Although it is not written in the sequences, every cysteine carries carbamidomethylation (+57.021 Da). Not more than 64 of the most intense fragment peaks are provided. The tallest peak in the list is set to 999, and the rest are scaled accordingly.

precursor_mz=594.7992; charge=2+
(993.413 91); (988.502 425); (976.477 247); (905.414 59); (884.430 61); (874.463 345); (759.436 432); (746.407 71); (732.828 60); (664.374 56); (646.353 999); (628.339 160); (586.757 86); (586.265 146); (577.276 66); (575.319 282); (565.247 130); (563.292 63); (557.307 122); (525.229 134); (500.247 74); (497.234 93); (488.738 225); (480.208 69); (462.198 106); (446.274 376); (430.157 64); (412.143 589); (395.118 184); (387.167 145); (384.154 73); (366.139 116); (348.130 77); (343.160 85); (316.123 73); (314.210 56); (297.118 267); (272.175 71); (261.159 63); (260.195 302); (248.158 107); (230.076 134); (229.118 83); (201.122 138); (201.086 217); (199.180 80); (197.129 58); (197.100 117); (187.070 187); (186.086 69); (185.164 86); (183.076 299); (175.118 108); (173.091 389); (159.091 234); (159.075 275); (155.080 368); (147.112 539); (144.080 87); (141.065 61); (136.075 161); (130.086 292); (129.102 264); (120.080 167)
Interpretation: EANDLAEWIK
Est. probability: 99%
PTMs: none
Monoisotopic mass: 1187.5823 Da
Bonds covered: 8 of 9
From protein: Spectrin alpha chain (spc-1, Q21408)
Residues: 1093-1102
Organism: Caenorhabditis elegans
Measured neutral mass: 1187.584 Da
Stretches of unproven order: E1-A2
Interpreted peaks: y1-H2O+ 129.102 | y1-NH3+ 130.086 | y1+ 147.112 | Imm-W 159.091 | a2+ 173.091 | b2-H2O+ 183.076 | AN internal 186.086 | b2+ 201.086 | DL-CO internal 201.122 | DL internal 229.118 | ND internal 230.076 | y2+ 260.195 | b3-H2O+ 297.118 | NDL internal 343.160 | AEW internal 387.167 | b4-H2O+ 412.143 | b4+ 430.157 | y3+ 446.274 | LAEW internal 500.247 | b5-H2O+ 525.229 | y4-H2O+ 557.307 | y4+ 575.319 | y5-H2O+ 628.339 | y5+ 646.353 | y6+ 759.436 | y7+ 874.463 | y8+ 988.502

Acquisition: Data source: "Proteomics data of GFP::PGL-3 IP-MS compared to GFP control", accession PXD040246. The origin of the sample is Caenorhabditis elegans. Recorded for this sample: material: embryos; treatment: heat stress (26 °C); extract: GFP-Trap immunoprecipitation. Digestion protease: trypsin. The peptide ions were fragmented by HCD; the mass spectrometer was Orbitrap Exploris 480.